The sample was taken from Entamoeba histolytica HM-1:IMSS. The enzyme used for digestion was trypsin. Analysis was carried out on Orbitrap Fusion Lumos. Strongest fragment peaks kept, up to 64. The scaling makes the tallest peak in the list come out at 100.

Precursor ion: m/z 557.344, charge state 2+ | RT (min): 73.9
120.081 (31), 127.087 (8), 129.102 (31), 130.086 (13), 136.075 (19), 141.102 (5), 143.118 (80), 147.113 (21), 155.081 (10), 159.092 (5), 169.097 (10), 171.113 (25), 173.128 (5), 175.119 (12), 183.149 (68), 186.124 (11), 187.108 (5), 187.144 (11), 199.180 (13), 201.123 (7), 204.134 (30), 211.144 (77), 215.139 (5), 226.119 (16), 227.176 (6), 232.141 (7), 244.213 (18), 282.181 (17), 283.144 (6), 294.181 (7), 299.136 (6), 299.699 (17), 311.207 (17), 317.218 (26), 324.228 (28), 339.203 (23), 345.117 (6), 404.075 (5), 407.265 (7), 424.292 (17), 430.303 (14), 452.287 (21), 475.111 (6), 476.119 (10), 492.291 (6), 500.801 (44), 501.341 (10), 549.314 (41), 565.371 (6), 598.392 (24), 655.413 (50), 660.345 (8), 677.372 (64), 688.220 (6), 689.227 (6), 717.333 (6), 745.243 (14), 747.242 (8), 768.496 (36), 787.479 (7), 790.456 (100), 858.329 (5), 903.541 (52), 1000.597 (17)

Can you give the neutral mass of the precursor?
1112.673 Da. Working: subtract the proton mass 1.00728 from the m/z, then multiply by 2.

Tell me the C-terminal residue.
That is arginine (R).

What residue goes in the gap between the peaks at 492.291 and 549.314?
Here the gap is 57.023, a match for glycine (G) with its residue mass of 57.021.

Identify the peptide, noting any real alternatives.
LPIIQGFIGR
Reliability: confident

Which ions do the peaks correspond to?
120.081,imm. F
143.118,int. IG-CO
171.113,int. IG
175.119,y1
183.149,a2
199.180,int. II-CO
211.144,b2
227.176,int. II
232.141,y2
324.228,b3
452.287,int. PIIQ
492.291,y4
500.801,y9(2+)
549.314,y5
565.371,b5
660.345,y6-NH3
677.372,y6
790.456,y7
903.541,y8
1000.597,y9

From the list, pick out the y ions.
y1, y2, y4, y5, y6, y7, y8 and y9.

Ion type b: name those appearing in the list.
b2, b3 and b5.

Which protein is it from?
Phosphoinositide phosphatase, putative (EHI_141860, C4LW32), residues 169 to 178.